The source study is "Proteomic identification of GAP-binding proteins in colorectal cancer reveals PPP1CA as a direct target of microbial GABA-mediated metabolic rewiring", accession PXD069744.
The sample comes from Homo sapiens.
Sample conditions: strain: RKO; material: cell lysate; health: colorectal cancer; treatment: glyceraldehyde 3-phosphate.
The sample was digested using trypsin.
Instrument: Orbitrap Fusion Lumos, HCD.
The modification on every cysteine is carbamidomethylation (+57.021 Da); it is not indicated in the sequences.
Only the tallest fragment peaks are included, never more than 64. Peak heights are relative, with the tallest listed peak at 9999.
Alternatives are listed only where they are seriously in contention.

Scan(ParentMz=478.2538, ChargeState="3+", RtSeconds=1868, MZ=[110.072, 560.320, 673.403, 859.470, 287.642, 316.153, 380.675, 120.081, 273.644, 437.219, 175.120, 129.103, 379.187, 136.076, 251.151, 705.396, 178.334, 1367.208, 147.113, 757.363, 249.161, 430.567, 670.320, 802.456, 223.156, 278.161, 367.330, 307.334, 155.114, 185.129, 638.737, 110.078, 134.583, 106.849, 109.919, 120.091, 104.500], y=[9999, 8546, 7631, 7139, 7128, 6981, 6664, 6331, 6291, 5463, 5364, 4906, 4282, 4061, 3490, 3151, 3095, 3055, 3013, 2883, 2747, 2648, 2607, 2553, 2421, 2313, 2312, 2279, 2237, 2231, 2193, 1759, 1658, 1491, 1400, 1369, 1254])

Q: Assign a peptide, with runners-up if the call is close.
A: HLADHGQ[Deamidated]LSGIQR (very high)

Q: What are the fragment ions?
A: [(110.072, "Imm-H"), (175.120, "y1"), (185.129, "int. LA"), (223.156, "a2"), (251.151, "b2"), (287.642, "b5 2+"), (316.153, "b6 2+"), (380.675, "b7 2+"), (437.219, "b4"), (560.320, "y5"), (673.403, "y6"), (802.456, "y7"), (859.470, "y8")]

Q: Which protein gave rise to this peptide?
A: Small ribosomal subunit protein uS14m (MRPS14, O60783), residues 113 to 125.